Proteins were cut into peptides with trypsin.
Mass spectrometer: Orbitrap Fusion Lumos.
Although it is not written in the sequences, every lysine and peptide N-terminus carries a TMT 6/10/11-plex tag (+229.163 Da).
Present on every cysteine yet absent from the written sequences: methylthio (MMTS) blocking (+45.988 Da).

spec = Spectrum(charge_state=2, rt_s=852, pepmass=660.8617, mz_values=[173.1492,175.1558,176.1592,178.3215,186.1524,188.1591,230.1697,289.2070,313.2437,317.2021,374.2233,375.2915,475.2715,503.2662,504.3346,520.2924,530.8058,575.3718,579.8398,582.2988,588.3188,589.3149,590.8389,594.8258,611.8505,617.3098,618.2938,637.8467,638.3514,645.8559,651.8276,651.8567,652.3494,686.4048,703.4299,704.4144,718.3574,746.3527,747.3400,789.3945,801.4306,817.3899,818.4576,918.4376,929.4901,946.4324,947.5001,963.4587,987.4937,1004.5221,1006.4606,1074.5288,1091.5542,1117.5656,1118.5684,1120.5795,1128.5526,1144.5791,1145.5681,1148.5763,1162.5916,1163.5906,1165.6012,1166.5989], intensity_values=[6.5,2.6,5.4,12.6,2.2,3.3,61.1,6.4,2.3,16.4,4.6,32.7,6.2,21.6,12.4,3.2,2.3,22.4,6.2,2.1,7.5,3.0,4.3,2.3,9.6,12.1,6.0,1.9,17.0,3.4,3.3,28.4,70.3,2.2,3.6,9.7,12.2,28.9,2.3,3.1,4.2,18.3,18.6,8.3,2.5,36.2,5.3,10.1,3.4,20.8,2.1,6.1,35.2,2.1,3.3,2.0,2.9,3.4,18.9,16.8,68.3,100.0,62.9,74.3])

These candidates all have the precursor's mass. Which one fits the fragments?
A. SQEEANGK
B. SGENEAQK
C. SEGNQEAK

B. Matched fragment ions of the b and y series: 2 for A, 12 for B and 6 for C.

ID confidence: 99%
Peak identities: y2 at 504.3346, y3 at 575.3718, y4 at 704.4144, y5 at 818.4576, y6 at 947.5001, y7 at 1004.5221, b1 at 317.2021, b2 at 374.2233, b3 at 503.2662, b4 at 617.3098, b5 at 746.3527, b6 at 817.3899, y4-H2O at 686.4048, y5-NH3 at 801.4306, y6-H2O at 929.4901, y7-NH3 at 987.4937, a1 at 289.2070, a3 at 475.2715, a4 at 589.3149, a5 at 718.3574, a6 at 789.3945, precursor-H2O++ at 651.8567, precursor-NH3++ at 652.3494, cleaved tag at 230.1697